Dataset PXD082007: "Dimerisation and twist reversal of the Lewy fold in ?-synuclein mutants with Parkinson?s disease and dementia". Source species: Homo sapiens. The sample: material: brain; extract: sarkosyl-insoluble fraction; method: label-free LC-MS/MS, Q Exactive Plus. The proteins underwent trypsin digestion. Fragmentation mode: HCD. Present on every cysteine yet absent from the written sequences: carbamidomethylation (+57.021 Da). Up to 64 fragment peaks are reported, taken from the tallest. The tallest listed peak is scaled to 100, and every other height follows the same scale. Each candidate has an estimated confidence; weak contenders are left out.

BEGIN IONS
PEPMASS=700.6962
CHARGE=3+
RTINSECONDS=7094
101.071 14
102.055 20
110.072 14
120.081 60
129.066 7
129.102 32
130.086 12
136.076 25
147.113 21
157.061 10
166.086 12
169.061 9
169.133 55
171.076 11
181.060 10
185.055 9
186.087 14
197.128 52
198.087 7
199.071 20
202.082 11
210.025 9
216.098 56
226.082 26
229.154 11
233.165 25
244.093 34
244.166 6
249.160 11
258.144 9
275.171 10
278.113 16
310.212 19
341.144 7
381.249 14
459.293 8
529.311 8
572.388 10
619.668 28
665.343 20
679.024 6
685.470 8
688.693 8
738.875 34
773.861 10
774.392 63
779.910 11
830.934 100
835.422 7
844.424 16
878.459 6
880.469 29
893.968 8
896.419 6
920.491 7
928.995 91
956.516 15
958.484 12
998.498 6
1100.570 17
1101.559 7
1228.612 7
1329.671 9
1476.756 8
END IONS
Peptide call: NEPVLAFTQGSPERDALQK
Match confidence: 0.99
Alternatives: none
Molecular formula: C91H146N26O31
Cleavages seen: 11 of 18
Taxon: Homo sapiens
Ion assignments: 101.071 imm Q, 102.055 imm E, 120.081 imm F, 129.102 y1-H2O, 130.086 y1-NH3, 147.113 y1, 169.133 internal PV-CO, 186.087 internal QG, 197.128 internal PV, 216.098 a2, 226.082 b2-H2O, 244.093 b2, 258.144 y2-NH3, 275.171 y2, 310.212 internal PVL, 341.144 b3, 381.249 internal PVLA, 459.293 y4, 619.668 y17+++, 665.343 y12++, 738.875 y13++, 774.392 y14++, 830.934 y15++, 880.469 y16++, 920.491 y17-NH3++, 928.995 y17++, 956.516 y8, 1100.570 y10, 1329.671 y12, 1476.756 y13